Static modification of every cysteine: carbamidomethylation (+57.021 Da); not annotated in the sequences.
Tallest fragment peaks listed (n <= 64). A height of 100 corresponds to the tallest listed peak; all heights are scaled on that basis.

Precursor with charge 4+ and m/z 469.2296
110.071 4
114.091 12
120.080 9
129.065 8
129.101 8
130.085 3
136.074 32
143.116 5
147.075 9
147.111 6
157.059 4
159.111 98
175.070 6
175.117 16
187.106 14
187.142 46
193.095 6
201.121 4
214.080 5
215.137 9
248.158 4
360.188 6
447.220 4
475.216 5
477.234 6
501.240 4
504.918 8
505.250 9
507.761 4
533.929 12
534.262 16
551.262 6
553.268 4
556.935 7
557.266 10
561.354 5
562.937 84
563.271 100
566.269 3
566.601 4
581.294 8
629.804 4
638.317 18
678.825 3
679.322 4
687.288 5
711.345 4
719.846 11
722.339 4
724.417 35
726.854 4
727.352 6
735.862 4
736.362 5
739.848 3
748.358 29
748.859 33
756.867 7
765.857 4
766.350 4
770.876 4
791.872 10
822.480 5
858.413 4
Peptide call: SVSSGYNFRFARYYR picked at isotope +1 - high, 85%; alternatively SVSSGYN(deam)FRFARYYR - very low, 5%
A deamidated peptide is hard to tell from a heavier isotope of the unmodified one.
Modified residues: none
Chemical formula: C86H121N25O23
Monoisotopic mass: 1871.9067 Da
Matched intensity: 67%
Bonds covered: 6 of 14
Protein: P2X purinoceptor 5 (P2RX5, Q93086)
Position in protein: 288-302
Species: Homo sapiens
Measured neutral mass: 1872.889 Da (M+1 peak)
Residues the ladder does not order: G5-R12
Annotated peaks for the first candidate: Imm-F (120.080) | Imm-Y (136.074) | SS-CO internal (147.075) | SS-H2O internal (157.059) | a2 (159.111) | SS internal (175.070) | y1 (175.117) | b2 (187.106) | y14++++ (447.220) | y3 (501.240) | y11+++ (504.918) | y11+++ isotope (505.250) | y7-NH3++ (507.761) | y12+++ (533.929) | y12+++ isotope (534.262) | y13+++ (562.937) | y13+++ isotope (563.271) | y8-NH3++ (581.294) | y9-NH3++ (638.317) | y5-NH3 (711.345) | y10-NH3++ (719.846) | y11-NH3++ (748.358) | y11-NH3++ isotope (748.859) | y11++ (756.867) | y12-NH3++ (791.872) | y6-NH3 (858.413)

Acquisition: The biological source of the sample is Homo sapiens. The protease used was trypsin. For these spectra the fragmentation method was HCD.